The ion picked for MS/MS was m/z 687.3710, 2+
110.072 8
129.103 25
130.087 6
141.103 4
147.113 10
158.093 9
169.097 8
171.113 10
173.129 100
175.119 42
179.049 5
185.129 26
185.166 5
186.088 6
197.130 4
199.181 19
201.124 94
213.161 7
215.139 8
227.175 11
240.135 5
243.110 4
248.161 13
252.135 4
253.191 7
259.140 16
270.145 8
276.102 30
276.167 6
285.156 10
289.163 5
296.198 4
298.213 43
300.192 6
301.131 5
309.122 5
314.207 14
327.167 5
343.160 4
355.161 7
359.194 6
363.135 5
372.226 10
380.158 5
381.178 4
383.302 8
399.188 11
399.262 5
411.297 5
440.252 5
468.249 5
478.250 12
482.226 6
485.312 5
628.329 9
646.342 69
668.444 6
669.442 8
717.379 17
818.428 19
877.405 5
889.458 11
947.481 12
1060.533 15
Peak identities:
* 147.113 = y1 +K
* 248.161 = y2 +T
* 478.250 = y4 +TE
* 646.342 = y6 +PA
* 717.379 = y7 +A
* 359.194 = y7²⁺
* 818.428 = y8 +T
* 889.458 = y9 +A
* 1060.533 = y11 +GN
* 201.124 = b2 +SL
* 314.207 = b3 +L
* 129.103 = y1-H2O
* 130.087 = y1-NH3
* 628.329 = y6-H2O
* 296.198 = b3-H2O
* 468.249 = b5-NH3
* 173.129 = a2
* 141.103 = int(AP-CO)
* 158.093 = int(NA-CO)
* 169.097 = int(AP)
* 171.113 = int(LG)
* 186.088 = int(NA)
* 199.181 = int(LL-CO)
* 227.175 = int(LL)
* 240.135 = int(APA)
* 243.110 = int(GNA)
* 252.135 = int(TAP-H2O)
* 270.145 = int(TAP)
* 285.156 = int(LGN)
* 399.188 = int(PATE)
Peptide call: SLLGNATAPATETK (99%)
PTMs: none | Molecular formula: C58H100N16O22 | Cleavages seen: 9 of 13 | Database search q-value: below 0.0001 | Protein match: RanBD1 domain-containing protein (NCU06644, Q1K6W4) | Observed mass: 1372.727 Da | Order not fixed by the main ion series: S1-L2, G4-N5, P9-A10, T11-E12

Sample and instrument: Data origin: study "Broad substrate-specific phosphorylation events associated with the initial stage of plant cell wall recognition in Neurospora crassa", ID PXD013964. In terms of species, the sample is from Neurospora crassa. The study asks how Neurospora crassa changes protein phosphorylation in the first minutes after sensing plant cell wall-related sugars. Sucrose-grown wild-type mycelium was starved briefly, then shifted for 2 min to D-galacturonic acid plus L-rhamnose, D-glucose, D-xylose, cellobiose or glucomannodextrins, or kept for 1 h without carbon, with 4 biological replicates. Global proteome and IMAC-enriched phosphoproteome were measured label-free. Sample conditions: strain: FGSC 2489; genotype: wild type; medium: Vogel's salts, pre-grown on 2% sucrose; treatment: D-galacturonic acid + L-rhamnose; dose: 1 mM each; time: 2 minute. Proteins were digested with trypsin. Measured on Q Exactive.